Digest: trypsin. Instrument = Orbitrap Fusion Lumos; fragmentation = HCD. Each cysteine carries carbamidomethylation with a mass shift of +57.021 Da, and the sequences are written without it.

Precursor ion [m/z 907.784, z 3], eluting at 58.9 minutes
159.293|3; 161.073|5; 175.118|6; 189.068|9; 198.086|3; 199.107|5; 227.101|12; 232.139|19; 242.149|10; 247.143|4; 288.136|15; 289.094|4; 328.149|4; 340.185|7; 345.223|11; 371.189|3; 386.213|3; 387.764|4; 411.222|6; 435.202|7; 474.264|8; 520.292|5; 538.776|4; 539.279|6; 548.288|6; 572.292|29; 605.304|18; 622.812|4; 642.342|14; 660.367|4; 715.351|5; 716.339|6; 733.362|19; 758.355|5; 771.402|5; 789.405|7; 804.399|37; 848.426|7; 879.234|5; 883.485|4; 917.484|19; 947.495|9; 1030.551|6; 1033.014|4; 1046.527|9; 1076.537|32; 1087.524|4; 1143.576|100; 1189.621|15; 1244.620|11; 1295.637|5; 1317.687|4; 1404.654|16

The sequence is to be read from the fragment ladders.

In neutral form, the 3+ precursor at m/z 907.784 has a mass of 2720.330 Da.

y fragments, read from the C-terminus, starting with one water and one proton (19.018):
y1 175.118: +156.100 = R
y2 232.139: +57.021 = G
y3 345.223: +113.084 = L/I
y4 474.264: +129.041 = E
y6 733.362: +259.098 = possibly C(+57.02) + V, or M + Q (order not shown)
y7 804.399: +71.037 = A
y8 917.484: +113.085 = L/I
y9 1046.527: +129.043 = E
y10 1143.576: +97.049 = P
y11 1244.620: +101.044 = T
y12 1404.654: +160.034 = C(+57.02)
Delta (MH+ - last y): 1316.68 = residues not identified by this step

The b series goes from the N-terminus, and its starting value is a proton (1.007):
b2 189.068: +188.061 = possibly G + M, or S + T (order not shown)
b3 288.136: +99.068 = V
b4 435.202: +147.066 = F
b5 548.288: +113.086 = L/I
b6 605.304: +57.016 = G
b8 848.426: +243.122 = possibly D + K, or R + S (order not shown)
b9 947.495: +99.069 = V
b10 1076.537: +129.042 = E
b11 1189.621: +113.084 = L/I
b12 1317.687: +128.066 = Q

These singly charged ions give only part of the sequence: <gap 188.061>VFLG<gap 243.122>VELQCTPELA<gap 259.098>ELGR. Any L could be I.

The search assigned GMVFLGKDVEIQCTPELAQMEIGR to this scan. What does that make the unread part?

Gap 188.061 -> GM (188.062)
Gap 243.122 -> KD (243.122)
Gap 259.098 -> QM (259.099)
Whole peptide: calculated 2720.334 Da, measured 2720.330.

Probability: 0.99
Peaks accounted for: y10 = 1143.576, y7 = 804.399, b10 = 1076.537, y10 2+ = 572.292, y2 = 232.139, y8 = 917.484, y6 = 733.362, b6 = 605.304, y12 = 1404.654, b11 = 1189.621, b3 = 288.136, int(PE) = 227.101, y11 = 1244.620, y3 = 345.223, int(IQ) = 242.149, y9 = 1046.527, b9 = 947.495, b2 = 189.068, y4 = 474.264, b8 = 848.426, int(PEL) = 340.185, b4 = 435.202, b5 = 548.288, int(PELAQ) = 539.279, y1 = 175.118, y6-NH3 = 716.339, int(PELA) = 411.222, a5 = 520.292, a2 = 161.073, int(TP) = 199.107, y6-H2O = 715.351, y11 2+ = 622.812, y19 2+ = 1087.524, b12 = 1317.687, int(VF) = 247.143, b10 2+ = 538.776, int(TPE) = 328.149, int(QC) = 289.094, int(EIQ) = 371.189